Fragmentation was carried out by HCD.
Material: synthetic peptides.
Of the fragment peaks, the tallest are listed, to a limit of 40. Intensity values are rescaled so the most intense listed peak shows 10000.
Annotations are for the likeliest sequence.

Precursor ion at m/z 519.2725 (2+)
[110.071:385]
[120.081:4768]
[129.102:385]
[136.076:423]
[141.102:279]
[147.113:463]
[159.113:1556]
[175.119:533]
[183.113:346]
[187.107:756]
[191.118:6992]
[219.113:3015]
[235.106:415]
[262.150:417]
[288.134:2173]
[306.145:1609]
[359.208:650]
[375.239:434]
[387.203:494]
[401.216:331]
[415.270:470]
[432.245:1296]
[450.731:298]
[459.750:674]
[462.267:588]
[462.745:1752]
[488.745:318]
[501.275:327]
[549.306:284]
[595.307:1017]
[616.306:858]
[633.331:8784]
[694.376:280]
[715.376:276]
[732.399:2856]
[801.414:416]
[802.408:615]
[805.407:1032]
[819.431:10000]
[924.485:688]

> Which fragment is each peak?
y1 +R 175.119
y2 +S 262.150
y3 +L 375.239
y4 +S 462.267
y6 +NG 633.331
y7 +V 732.399
y8 +S 819.431
b2 +AF 219.113
b3 +S 306.145
y5-H2O 501.275
y6-NH3 616.306
y7-NH3 715.376
y8-H2O 801.414
y8-NH3 802.408
y8-H2O^2 401.216
b3-H2O 288.134
b4-H2O 387.203
a2 191.118
int(SV-CO) 159.113
int(SV) 187.107
int(FS) 235.106
immonium F 120.081

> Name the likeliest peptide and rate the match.
AFSVNGSLSR
Certainty: 0.99

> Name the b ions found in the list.
b2 and b3.

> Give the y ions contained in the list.
y1, y2, y3, y4, y6, y7 and y8.